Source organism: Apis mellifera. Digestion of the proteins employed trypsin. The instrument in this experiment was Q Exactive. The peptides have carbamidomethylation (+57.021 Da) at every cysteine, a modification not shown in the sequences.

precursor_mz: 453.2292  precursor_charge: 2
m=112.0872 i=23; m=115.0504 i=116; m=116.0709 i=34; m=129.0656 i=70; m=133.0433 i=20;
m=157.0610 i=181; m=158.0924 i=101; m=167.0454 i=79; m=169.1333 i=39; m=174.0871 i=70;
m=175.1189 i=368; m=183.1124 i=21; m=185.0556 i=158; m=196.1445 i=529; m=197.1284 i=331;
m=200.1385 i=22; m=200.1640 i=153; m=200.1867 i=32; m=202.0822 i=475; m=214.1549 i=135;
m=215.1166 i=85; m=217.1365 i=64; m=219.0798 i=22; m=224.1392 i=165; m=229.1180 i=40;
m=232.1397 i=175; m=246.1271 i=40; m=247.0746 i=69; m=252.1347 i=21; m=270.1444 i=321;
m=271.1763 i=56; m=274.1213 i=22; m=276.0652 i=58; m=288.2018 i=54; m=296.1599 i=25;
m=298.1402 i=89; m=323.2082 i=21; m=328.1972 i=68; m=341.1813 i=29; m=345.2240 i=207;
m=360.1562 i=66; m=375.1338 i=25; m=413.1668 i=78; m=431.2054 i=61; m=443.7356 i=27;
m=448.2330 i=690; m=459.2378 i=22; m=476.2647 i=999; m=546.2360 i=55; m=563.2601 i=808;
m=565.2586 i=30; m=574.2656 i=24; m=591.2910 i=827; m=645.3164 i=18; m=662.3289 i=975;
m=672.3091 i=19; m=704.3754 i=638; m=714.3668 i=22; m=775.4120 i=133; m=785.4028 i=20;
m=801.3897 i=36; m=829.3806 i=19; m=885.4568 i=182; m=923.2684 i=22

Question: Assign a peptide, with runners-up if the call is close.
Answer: SNLDMIGR
Certainty: near certain, 99%

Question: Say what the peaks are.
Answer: imm R-NH3 112.09; y1-NH3+ 158.09; a2+ 174.09; y1+ 175.12; b2-NH3+ 185.06; b2+ 202.08; y2-NH3+ 215.12; DM-CO internal 219.08; LD internal 229.12; y2+ 232.14; DM internal 247.07; b3-NH3+ 298.14; y3-NH3+ 328.20; y3+ 345.22; LDM internal 360.16; b4-NH3+ 413.17; y4-NH3+ 459.24; y4+ 476.26; y5-NH3+ 574.27; y5+ 591.29; y6+ 704.38; y7-NH3+ 801.39